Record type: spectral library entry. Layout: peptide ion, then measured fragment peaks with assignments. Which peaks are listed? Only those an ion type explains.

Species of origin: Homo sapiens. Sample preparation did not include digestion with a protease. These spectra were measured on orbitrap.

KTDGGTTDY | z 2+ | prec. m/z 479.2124
74.061	62 (imm. T)
84.082	288 (imm. K-17)
136.076	664 (imm. Y)
182.082	999 (y1)
297.109	233 (y2)
331.127	27 (TDGG internal)
345.178	98 (b3)
459.220	32 (b5)
542.260	30 (b6-18)
560.269	39 (b6)
633.324	20 (a7)
643.307	83 (b7-18)
661.320	25 (b7)
758.334	46 (b8-18)
776.345	430 (b8)
Probability: 99%

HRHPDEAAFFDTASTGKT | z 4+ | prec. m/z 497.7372
159.077	25 (AS internal)
173.093	25 (TA internal)
186.124	148 (GK internal)
305.183	39 (y3)
322.158	56 (b5^2+)
422.198	189 (b7^2+)
493.264	126 (y5)
564.301	77 (y6)
604.785	42 (b10^2+)
662.299	283 (b11^2+)
772.351	47 (b6)
914.422	999 (b8)
1061.493	763 (b9)
Probability: 99%

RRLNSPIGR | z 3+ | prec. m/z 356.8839
86.097	18 (imm. L/I)
175.119	14 (y1)
232.141	20 (y2)
345.225	24 (y3)
442.277	101 (y4)
523.311	24 (b4-17)
599.373	40 (a5)
610.343	15 (b5-17)
627.368	19 (b5)
809.510	29 (a7)
837.508	24 (b7)
894.526	25 (b8)
912.540	36 (y8)
1068.639	999 (prec)
Probability: 99%